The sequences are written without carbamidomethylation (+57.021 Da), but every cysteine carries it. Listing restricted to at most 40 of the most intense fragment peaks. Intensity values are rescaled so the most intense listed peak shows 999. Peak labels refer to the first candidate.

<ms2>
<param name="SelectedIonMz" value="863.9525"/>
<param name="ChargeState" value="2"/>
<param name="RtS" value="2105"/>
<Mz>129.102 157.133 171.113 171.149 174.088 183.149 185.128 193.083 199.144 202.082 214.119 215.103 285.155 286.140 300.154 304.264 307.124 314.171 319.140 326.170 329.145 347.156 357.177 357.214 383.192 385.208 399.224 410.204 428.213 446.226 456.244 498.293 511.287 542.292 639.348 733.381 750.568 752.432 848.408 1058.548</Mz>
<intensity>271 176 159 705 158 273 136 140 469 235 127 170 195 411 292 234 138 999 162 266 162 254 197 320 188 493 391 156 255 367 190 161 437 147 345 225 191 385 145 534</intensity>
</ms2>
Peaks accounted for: 193.083 -> y2 +SS, 307.124 -> y3 +N, 733.381 -> y8, 848.408 -> y9 +D, 1058.548 -> y11 +PI, 199.144 -> b2 +VV, 314.171 -> b3 +D, 385.208 -> b4 +A, 498.293 -> b5 +L, 171.149 -> a2, 357.214 -> a4, 285.155 -> internal LGN, 286.140 -> internal VDA, 300.154 -> internal DAL, 326.170 -> internal PID, 357.177 -> internal DALG, 383.192 -> internal PIDG, 399.224 -> internal VDAL, 511.287 -> internal PIDGK
Candidate sequences:
1) VVDALGNPIDGKGAINSS 99%
Mods: none
Mass error: +0.4 ppm
Bond coverage: 9 of 17
Observed mass: 1725.890 Da
Specificity: one end was not made by the enzyme
Residues whose order the peaks leave open: G6-N7, P8-I9, G11-I15

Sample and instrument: The material is from Macrostomum lignano. Experimental condition: strain: DV1. The digest was prepared with trypsin. Spectra from Q Exactive, fragmentation method HCD.